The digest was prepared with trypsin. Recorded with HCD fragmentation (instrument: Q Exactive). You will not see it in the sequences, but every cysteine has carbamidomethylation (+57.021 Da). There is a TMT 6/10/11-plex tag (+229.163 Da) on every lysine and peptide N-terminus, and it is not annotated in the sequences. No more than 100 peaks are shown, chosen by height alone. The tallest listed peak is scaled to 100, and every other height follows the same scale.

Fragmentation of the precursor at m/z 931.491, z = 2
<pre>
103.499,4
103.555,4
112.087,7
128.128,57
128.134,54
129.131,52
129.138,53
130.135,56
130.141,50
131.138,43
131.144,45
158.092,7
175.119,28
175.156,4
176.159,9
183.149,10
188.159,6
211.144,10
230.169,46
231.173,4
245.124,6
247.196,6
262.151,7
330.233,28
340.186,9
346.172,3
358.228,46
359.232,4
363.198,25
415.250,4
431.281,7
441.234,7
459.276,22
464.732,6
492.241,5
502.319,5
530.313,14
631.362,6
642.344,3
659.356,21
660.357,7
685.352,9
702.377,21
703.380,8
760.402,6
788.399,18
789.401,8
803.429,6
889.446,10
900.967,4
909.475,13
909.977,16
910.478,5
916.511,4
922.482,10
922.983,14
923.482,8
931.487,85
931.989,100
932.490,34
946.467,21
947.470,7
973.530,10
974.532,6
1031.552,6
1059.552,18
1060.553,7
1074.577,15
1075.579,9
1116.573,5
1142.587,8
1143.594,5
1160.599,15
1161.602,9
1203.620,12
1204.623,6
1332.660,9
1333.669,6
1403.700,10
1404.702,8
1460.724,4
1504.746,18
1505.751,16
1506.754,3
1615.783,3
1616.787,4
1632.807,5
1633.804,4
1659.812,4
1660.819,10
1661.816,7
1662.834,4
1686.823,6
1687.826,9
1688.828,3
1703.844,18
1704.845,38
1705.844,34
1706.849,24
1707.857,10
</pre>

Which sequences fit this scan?
QTAEETGLTPLETSR (99%)

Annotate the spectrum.
* 931.989 = p++ iso1
* 931.487 = p++
* 128.128 = reporter ion
* 130.135 = reporter ion
* 128.134 = reporter ion
* 129.138 = reporter ion
* 129.131 = reporter ion
* 130.141 = reporter ion
* 230.169 = tag ion
* 358.228 = b1
* 131.144 = reporter ion
* 131.138 = reporter ion
* 932.490 = p++ iso2
* 330.233 = a1
* 175.119 = y1
* 363.198 = y3
* 459.276 = b2
* 946.467 = b7
* 659.356 = b4
* 702.377 = y6
* 1504.746 = y14
* 788.399 = b5
* 1059.552 = b8
* 1505.751 = y14 iso1
* 1160.599 = b9
* 1074.577 = y10
* 530.313 = b3
* 922.983 = p-NH3++
* 1203.620 = y11
* 922.482 = p-H2O++
* 973.530 = y9
* 1403.700 = y13
* 211.144 = int. PL
* 183.149 = int. PL-CO
* 889.446 = b6
* 685.352 = y6-NH3
* 340.186 = int. PLE
* 1161.602 = b9 iso1
* 1075.579 = y10 iso1
* 1332.660 = y12
* 923.482 = p-NH3++ iso1
* 1404.702 = y13 iso1
* 789.401 = b5 iso1
* 703.380 = y6 iso1
* 1142.587 = b9-H2O
* 262.151 = y2
* 1060.553 = b8 iso1
* 947.470 = b7 iso1
* 112.087 = imm(R-NH3)
* 441.234 = int. TPLE
* 660.357 = b4 iso1
* 431.281 = a2
* 158.092 = y1-NH3
* 1204.623 = y11 iso1
* 631.362 = a4
* 1333.669 = y12 iso1
* 245.124 = y2-NH3
* 760.402 = a5
* 1031.552 = a8
* 974.532 = y9 iso1
* 803.429 = y7
* 492.241 = y4
* 502.319 = a3
* 1143.594 = b9-H2O iso1
* 359.232 = b1 iso1
* 231.173 = tag ion iso1
* 916.511 = y8
* 1506.754 = y14 iso2
* 346.172 = y3-NH3

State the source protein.
Cell division cycle protein 16 homolog (CDC16, Q13042), residues 573 to 587.

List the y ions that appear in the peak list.
y1, y2, y3, y4, y6, y7, y8, y9, y10, y11, y12, y13 and y14.